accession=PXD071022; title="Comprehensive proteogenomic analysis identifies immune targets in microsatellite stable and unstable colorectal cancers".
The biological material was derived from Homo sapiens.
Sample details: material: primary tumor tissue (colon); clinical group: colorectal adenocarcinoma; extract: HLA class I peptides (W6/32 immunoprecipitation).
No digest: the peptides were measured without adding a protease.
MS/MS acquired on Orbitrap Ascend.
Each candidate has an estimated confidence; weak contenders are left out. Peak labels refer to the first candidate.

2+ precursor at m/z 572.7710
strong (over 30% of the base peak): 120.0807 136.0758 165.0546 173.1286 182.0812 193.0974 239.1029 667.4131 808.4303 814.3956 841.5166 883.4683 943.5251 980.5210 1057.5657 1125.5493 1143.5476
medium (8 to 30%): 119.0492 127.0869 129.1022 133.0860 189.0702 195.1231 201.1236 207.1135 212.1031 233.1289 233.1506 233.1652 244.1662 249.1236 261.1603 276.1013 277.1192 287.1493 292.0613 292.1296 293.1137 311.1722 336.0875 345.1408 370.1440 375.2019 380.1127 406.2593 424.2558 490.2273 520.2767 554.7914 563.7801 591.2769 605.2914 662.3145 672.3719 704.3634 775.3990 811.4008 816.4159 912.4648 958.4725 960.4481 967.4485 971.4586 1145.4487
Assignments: y1 +Y at 182.0812 | y2 +G at 239.1029 | y3 +M at 370.1440 | b2 +IF at 261.1603 | b5 +SEQ at 605.2914 | b6 +V at 704.3634 | b7 +A at 775.3990 | a2 at 233.1652 | internal SEQ at 345.1408 | immonium F at 120.0807 | immonium Y at 136.0758
Peptide matches:
1) IFSEQVAMGY (prob. 0.99)
Mods: none | Formula: C52H77N11O16S | Mass error: +0.3 ppm | Cleavages seen: 6 of 9 | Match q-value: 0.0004 | From protein: Protein RCC2 (RCC2, Q9P258) | Protein positions: 484-493 | Taxon: Homo sapiens | Observed mass: 1143.527 Da | Order not fixed by the main ion series: I1-F2, S3-Q5